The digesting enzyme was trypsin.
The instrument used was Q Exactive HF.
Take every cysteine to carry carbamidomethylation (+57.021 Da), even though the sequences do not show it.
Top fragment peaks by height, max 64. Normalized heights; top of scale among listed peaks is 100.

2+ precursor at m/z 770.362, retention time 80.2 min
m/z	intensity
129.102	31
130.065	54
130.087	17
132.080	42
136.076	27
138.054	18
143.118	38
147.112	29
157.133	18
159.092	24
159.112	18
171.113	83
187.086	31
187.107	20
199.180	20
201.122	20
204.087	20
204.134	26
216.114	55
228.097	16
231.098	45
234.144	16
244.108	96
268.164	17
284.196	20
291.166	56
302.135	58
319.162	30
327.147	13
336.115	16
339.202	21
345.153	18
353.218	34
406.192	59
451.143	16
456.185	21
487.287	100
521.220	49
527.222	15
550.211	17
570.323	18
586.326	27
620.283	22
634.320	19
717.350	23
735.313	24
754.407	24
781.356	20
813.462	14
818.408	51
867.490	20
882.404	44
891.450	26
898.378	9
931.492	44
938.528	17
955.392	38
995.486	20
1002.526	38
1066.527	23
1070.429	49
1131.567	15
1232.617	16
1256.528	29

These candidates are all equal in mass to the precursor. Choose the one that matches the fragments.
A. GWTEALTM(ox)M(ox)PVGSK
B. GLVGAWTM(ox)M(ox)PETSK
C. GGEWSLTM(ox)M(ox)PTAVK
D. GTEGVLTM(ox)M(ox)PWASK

A, peptide GWTEALTM(ox)M(ox)PVGSK. The counts of b and y ions that match are 11 for A, 3 for B, 1 for C and 2 for D.

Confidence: firm, 99%
Labelled peaks:
- 487.287: y5
- 244.108: b2
- 302.135: internal TEA
- 291.166: y3
- 216.114: a2
- 818.408: y8-CH4SO
- 931.492: y9-CH4SO
- 882.404: y8
- 1002.526: y10-CH4SO
- 129.102: y1-H2O
- 147.112: y1
- 159.092: imm. W
- 1066.527: y10
- 456.185: b4-H2O
- 995.486: y9
- 781.356: y7
- 634.320: y6
- 345.153: b3
- 570.323: y6-CH4SO
- 130.087: y1-NH3
- 234.144: y2
- 1232.617: y12-CH4SO
- 1131.567: y11-CH4SO
- 527.222: b5-H2O
- 327.147: b3-H2O